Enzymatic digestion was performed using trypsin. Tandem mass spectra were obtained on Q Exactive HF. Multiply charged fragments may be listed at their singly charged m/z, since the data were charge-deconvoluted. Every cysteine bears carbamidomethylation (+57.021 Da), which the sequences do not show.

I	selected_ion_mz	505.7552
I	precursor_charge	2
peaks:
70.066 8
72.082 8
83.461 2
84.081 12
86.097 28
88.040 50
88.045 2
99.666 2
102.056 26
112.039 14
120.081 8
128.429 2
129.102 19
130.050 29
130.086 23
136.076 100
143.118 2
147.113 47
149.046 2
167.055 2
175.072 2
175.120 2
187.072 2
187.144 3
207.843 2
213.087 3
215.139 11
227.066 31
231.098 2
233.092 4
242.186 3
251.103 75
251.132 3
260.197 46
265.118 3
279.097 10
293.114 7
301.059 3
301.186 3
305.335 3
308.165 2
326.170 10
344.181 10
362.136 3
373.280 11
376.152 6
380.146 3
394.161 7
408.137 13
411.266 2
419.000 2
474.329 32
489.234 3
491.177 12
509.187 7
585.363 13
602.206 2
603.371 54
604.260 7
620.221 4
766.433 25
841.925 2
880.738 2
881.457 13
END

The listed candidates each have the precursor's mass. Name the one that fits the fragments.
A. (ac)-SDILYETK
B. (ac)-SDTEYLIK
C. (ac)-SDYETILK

The answer is (ac)-SDYETILK, option C. Matching b and y ions: 4 for A, 6 for B and 9 for C.

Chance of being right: 0.99
Peak labels: 147.113 y1, 260.197 y2, 373.280 y3, 474.329 y4, 603.371 y5, 766.433 y6, 881.457 y7, 130.050 b1, 408.137 b3, 129.102 y1-H2O, 130.086 y1-NH3, 242.186 y2-H2O, 585.363 y5-H2O, 227.066 b2-H2O, 620.221 b5-H2O, 102.056 a1, 380.146 a3, 187.144 internal TI-CO, 213.087 internal ET-H2O, 215.139 internal TI, 231.098 internal ET, 251.103 internal DY-CO, 265.118 internal YE-CO, 279.097 internal DY, 293.114 internal YE, 326.170 internal ETI-H2O, 344.181 internal ETI, 376.152 internal YET-H2O, 394.161 internal YET, 509.187 internal DYET, 84.081 imm K-NH3, 86.097 imm L/I, 88.040 imm D, 136.076 imm Y